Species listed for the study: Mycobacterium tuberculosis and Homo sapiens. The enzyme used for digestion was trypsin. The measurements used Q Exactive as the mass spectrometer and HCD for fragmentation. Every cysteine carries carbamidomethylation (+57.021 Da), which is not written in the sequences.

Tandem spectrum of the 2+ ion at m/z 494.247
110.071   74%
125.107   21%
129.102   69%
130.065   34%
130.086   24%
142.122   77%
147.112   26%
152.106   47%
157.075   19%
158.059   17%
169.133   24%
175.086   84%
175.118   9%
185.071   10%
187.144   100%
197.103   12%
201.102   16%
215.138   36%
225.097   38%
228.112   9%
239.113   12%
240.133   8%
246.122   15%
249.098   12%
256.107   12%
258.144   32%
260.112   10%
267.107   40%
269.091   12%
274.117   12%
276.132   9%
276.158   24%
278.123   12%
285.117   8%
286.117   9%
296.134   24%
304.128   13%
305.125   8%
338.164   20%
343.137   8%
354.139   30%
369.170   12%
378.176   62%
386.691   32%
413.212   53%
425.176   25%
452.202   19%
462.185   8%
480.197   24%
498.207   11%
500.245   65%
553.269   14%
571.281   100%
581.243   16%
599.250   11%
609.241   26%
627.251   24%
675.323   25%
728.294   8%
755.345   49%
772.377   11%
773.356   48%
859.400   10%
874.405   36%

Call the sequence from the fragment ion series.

A neutral mass of 986.479 Da follows from the precursor at m/z 494.247 with charge 2+.

y ladder as read from the C-terminus, with water plus a proton (19.018) as the base:
y1 147.112: +128.094 = K
y2 276.158: +129.046 = E
y3 413.212: +137.054 = H
y4 500.245: +87.033 = S
y5 571.281: +71.036 = A
y ion 773.356: +202.075 = a gap consistent with A + M, or D + S
y ion 874.405: +101.049 = T
From the last y ion to the whole peptide (MH+): 113.08 = L/I

From these steps alone: LT(202.075 Da)ASHEK. Each L may be isoleucine.

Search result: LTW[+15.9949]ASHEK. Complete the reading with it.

W[+15.9949] accounts for the 202.075 gap (calc. 202.074).
Its calculated mass is 986.482 Da, and the precursor gives 986.479.

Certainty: 90%
Marked peaks:
mz,ion
110.071,H immonium
129.102,y1-H2O
130.086,y1-NH3
147.112,y1
187.144,a2
197.103,int SH-CO
215.138,b2
225.097,int SH
239.113,int HE-CO
246.122,int W[+15.9949]A-CO
249.098,int HE-H2O
258.144,y2-H2O
267.107,int HE
274.117,int W[+15.9949]A
276.132,int TW[+15.9949]-CO
276.158,y2
278.123,int ASH-H2O
286.117,int TW[+15.9949]-H2O
296.134,int ASH
304.128,int TW[+15.9949]
354.139,int SHE
378.176,y6-H2O^2
413.212,y3
425.176,int ASHE
498.207,int W[+15.9949]ASH
500.245,y4
553.269,y5-H2O
571.281,y5
755.345,y6-H2O
773.356,y6
874.405,y7